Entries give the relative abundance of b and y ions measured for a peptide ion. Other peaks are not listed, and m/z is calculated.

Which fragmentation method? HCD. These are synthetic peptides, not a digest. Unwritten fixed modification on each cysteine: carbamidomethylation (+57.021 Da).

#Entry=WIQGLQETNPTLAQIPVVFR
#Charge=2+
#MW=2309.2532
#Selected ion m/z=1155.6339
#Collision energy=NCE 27
1) 175.119 : 8 = y1
2) 300.171 : 8 = b2
3) 322.187 : 16 = y2
4) 421.256 : 11 = y3
5) 428.229 : 12 = b3
6) 485.251 : 9 = b4
7) 520.324 : 3 = y4
8) 598.335 : 14 = b5
9) 617.377 : 100 = y5
10) 726.393 : 10 = b6
11) 730.461 : 17 = y6
12) 855.436 : 9 = b7
13) 858.520 : 19 = y7
14) 929.557 : 40 = y8
15) 956.484 : 5 = b8
16) 1006.052 : 16 = y18 2+
17) 1070.526 : 15 = b9
18) 1143.688 : 4 = y10
19) 1240.741 : 80 = y11
20) 1354.784 : 22 = y12
21) 1381.711 : 4 = b12
22) 1452.748 : 3 = b13
23) 1455.832 : 20 = y13
24) 1584.874 : 20 = y14
25) 1693.891 : 7 = b15
26) 1712.933 : 18 = y15
27) 1826.017 : 3 = y16
28) 1883.039 : 8 = y17
//

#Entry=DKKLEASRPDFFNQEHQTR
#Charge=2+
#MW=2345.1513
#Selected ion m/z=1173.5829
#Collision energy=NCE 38
1) 175.119 : 65 = y1
2) 244.129 : 20 = b2
3) 276.167 : 12 = y2
4) 372.224 : 15 = b3
5) 404.225 : 22 = y3
6) 485.308 : 23 = b4
7) 541.284 : 98 = y4
8) 614.351 : 16 = b5
9) 670.327 : 8 = y5
10) 685.388 : 12 = b6
11) 772.420 : 8 = b7
12) 798.385 : 13 = y6
13) 866.911 : 50 = y14 2+
14) 912.428 : 11 = y7
15) 928.521 : 33 = b8
16) 931.432 : 11 = y15 2+
17) 971.974 : 10 = b16 2+
18) 987.974 : 10 = y16 2+
19) 1025.574 : 20 = b9
20) 1086.527 : 8 = b18 2+
21) 1116.069 : 100 = y18 2+
22) 1140.601 : 77 = b10
23) 1206.565 : 67 = y9
24) 1418.645 : 24 = y11
//

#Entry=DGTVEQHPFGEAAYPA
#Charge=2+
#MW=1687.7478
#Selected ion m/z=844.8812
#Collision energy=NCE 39
1) 187.108 : 100 = y2
2) 274.103 : 6 = b3
3) 350.171 : 4 = y3
4) 373.172 : 2 = b4
5) 502.214 : 6 = b5
6) 621.288 : 2 = y6
7) 630.273 : 3 = b6
8) 708.333 : 1 = y13 2+
9) 767.332 : 13 = b7
10) 864.385 : 2 = b8
11) 1011.453 : 1 = b9
12) 1068.474 : 2 = b10
13) 1197.517 : 3 = b11
14) 1268.554 : 3 = b12
15) 1339.591 : 2 = b13
//

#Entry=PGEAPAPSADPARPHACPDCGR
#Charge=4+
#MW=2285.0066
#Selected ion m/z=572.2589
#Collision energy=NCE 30
1) 155.081 : 21 = b2
2) 175.119 : 3 = y1
3) 284.124 : 33 = b3
4) 302.629 : 5 = y5 2+
5) 355.161 : 62 = b4
6) 382.644 : 2 = y6 2+
7) 392.171 : 15 = y3
8) 452.214 : 8 = b5
9) 465.212 : 37 = y12 3+
10) 484.572 : 3 = b15 3+
11) 503.554 : 5 = y13 3+
12) 508.251 : 3 = b16 3+
13) 523.251 : 44 = b6
14) 527.233 : 4 = y14 3+
15) 535.219 : 4 = y9 2+
16) 556.244 : 4 = y15 3+
17) 561.595 : 4 = b17 3+
18) 588.595 : 100 = y16 3+
19) 604.251 : 19 = y5
20) 612.274 : 10 = y17 3+
21) 613.269 : 2 = y10 2+
22) 644.625 : 33 = y18 3+
23) 648.788 : 2 = y11 2+
24) 668.304 : 16 = y19 3+
25) 697.314 : 99 = y12 2+
26) 707.336 : 5 = b8
27) 726.355 : 5 = b15 2+
28) 730.325 : 6 = y21 3+
29) 754.828 : 24 = y13 2+
30) 764.281 : 4 = y6
31) 790.346 : 24 = y14 2+
32) 833.862 : 38 = y15 2+
33) 882.389 : 45 = y16 2+
34) 893.400 : 7 = b10
35) 917.907 : 8 = y17 2+
36) 966.434 : 6 = y18 2+
37) 1069.430 : 2 = y9
//

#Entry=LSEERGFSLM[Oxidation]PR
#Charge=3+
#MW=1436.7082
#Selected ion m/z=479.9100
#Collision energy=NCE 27
1) 175.119 : 1 = y1
2) 201.123 : 6 = b2
3) 266.649 : 1 = y4 2+
4) 272.172 : 2 = y2
5) 310.165 : 1 = y5 2+
6) 419.207 : 2 = y3
7) 453.719 : 1 = b8 2+
8) 490.261 : 1 = y8 2+
9) 532.291 : 2 = y4
10) 554.782 : 8 = y9 2+
11) 619.303 : 39 = y10 2+
12) 662.819 : 100 = y11 2+
13) 672.331 : 1 = b6
14) 766.392 : 1 = y6
15) 819.400 : 1 = b7
16) 823.413 : 1 = y7
17) 906.432 : 1 = b8
//

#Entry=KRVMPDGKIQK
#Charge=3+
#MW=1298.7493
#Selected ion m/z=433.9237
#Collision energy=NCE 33
1) 147.113 : 58 = y1
2) 192.640 : 9 = b3 2+
3) 258.679 : 6 = y4 2+
4) 275.171 : 35 = y2
5) 285.203 : 23 = b2
6) 287.190 : 79 = y5 2+
7) 306.686 : 15 = b5 2+
8) 364.200 : 11 = b6 2+
9) 384.272 : 20 = b3
10) 388.255 : 71 = y3
11) 392.710 : 8 = b7 2+
12) 393.229 : 28 = y7 2+
13) 456.758 : 26 = b8 2+
14) 513.300 : 29 = b9 2+
15) 515.312 : 100 = b4
16) 573.372 : 57 = y5
17) 577.329 : 10 = b10 2+
18) 586.334 : 17 = y10 2+
19) 612.365 : 5 = b5
20) 688.399 : 51 = y6
21) 727.392 : 91 = b6
22) 784.413 : 32 = b7
23) 785.452 : 53 = y7
24) 912.508 : 15 = b8
//

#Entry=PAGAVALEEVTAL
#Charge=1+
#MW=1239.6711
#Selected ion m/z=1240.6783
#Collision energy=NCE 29
1) 169.097 : 3 = b2
2) 203.139 : 1 = y2
3) 226.119 : 10 = b3
4) 297.156 : 50 = b4
5) 304.187 : 1 = y3
6) 396.224 : 76 = b5
7) 403.255 : 1 = y4
8) 467.261 : 100 = b6
9) 532.298 : 1 = y5
10) 580.345 : 58 = b7
11) 661.340 : 1 = y6
12) 709.388 : 52 = b8
13) 774.424 : 1 = y7
14) 838.430 : 88 = b9
15) 937.499 : 51 = b10
16) 944.530 : 1 = y9
17) 1038.547 : 18 = b11
18) 1109.584 : 10 = b12
//

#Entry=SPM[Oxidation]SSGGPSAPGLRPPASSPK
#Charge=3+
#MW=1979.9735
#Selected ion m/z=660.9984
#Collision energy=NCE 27
1) 147.113 : 13 = y1
2) 185.092 : 23 = b2
3) 244.166 : 24 = y2
4) 332.127 : 8 = b3
5) 419.159 : 22 = b4
6) 506.192 : 10 = b5
7) 553.819 : 21 = y11 2+
8) 681.380 : 44 = y14 2+
9) 709.891 : 32 = y15 2+
10) 738.402 : 100 = y16 2+
11) 781.918 : 81 = y17 2+
12) 825.434 : 91 = y18 2+
13) 869.415 : 14 = b19 2+
14) 898.952 : 45 = y19 2+
//

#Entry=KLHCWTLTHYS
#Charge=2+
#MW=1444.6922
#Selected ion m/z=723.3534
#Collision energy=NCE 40
1) 106.050 : 9 = y1
2) 242.186 : 28 = b2
3) 269.113 : 56 = y2
4) 379.245 : 61 = b3
5) 406.172 : 100 = y3
6) 413.705 : 17 = b6 2+
7) 507.220 : 22 = y4
8) 539.276 : 20 = b4
9) 602.764 : 15 = y9 2+
10) 620.304 : 10 = y5
11) 721.352 : 16 = y6
12) 725.355 : 20 = b5
13) 826.403 : 25 = b6
14) 907.431 : 8 = y7
15) 939.487 : 21 = b7
16) 1040.535 : 31 = b8
17) 1067.462 : 14 = y8
//

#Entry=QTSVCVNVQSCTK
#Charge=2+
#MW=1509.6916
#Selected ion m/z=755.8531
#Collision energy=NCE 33
1) 147.113 : 34 = y1
2) 230.114 : 40 = b2
3) 248.160 : 12 = y2
4) 408.191 : 11 = y3
5) 495.223 : 71 = y4
6) 623.282 : 46 = y5
7) 722.350 : 32 = y6
8) 836.393 : 100 = y7
9) 888.424 : 30 = b8
10) 935.461 : 53 = y8
11) 1016.483 : 26 = b9
12) 1095.492 : 95 = y9
13) 1194.561 : 29 = y10
14) 1281.593 : 45 = y11
//

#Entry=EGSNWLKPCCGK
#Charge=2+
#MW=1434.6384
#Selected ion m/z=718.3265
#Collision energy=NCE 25
1) 147.113 : 7 = y1
2) 204.134 : 9 = y2
3) 364.165 : 7 = y3
4) 388.146 : 5 = b4
5) 524.196 : 5 = y4
6) 524.757 : 3 = y8 2+
7) 574.226 : 11 = b5
8) 581.778 : 13 = y9 2+
9) 621.248 : 100 = y5
10) 625.294 : 9 = y10 2+
11) 653.805 : 17 = y11 2+
12) 687.310 : 16 = b6
13) 749.343 : 49 = y6
14) 815.405 : 9 = b7
15) 862.427 : 32 = y7
16) 1048.507 : 12 = y8
17) 1162.550 : 3 = y9
18) 1289.540 : 4 = b11
//